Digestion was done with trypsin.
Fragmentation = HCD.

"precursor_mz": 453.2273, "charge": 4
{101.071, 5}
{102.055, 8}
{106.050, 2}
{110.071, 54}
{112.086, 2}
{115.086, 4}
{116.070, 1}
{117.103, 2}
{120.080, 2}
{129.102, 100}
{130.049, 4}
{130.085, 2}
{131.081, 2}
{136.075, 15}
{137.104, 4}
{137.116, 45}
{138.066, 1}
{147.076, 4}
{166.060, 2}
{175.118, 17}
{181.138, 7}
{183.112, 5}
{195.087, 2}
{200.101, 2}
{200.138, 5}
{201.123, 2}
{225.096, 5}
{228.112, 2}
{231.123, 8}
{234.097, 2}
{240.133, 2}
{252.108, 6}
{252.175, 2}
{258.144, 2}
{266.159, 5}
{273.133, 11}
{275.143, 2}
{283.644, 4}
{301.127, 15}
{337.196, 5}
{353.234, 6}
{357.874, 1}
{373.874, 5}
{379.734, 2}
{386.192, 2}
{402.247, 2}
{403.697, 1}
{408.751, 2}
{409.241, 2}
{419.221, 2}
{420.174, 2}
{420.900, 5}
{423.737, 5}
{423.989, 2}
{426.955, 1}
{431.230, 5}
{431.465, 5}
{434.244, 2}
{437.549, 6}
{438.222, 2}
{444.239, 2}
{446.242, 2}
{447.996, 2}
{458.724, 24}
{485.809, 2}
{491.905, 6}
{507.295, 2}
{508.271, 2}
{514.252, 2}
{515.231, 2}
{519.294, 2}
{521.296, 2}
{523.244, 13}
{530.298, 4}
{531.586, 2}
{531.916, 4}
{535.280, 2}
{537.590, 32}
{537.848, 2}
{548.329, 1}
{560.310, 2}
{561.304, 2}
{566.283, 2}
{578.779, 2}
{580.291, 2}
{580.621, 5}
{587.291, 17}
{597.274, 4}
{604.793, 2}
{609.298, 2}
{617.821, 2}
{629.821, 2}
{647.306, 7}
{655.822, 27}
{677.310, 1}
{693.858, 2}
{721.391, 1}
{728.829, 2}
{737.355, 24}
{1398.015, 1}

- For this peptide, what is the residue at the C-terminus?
  Residue: arginine (R).

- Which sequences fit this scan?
  AKHYHKEYRQMYR, probability 0.99

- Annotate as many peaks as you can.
  101.071 (immonium Q); 102.055 (immonium E); 110.071 (immonium H); 112.086 (immonium R-NH3); 136.075 (immonium Y); 175.118 (y1+); 183.112 (b2-NH3+); 200.138 (b2+); 240.133 (KE-H2O internal); 258.144 (KE internal); 266.159 (KH internal); 273.133 (HY-CO internal); 301.127 (HY internal); 337.196 (b3+); 437.549 (y9+++); 458.724 (y6++); 491.905 (y10+++); 523.244 (y7++); 537.590 (y11+++); 566.283 (KHYH internal); 578.779 (y8-NH3++); 580.291 (y12+++); 587.291 (y8++); 597.274 (y4+); 647.306 (y9-NH3++); 655.822 (y9++); 737.355 (y10++)

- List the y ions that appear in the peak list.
  y1, y4, y6, y7, y8, y9, y10, y11 and y12.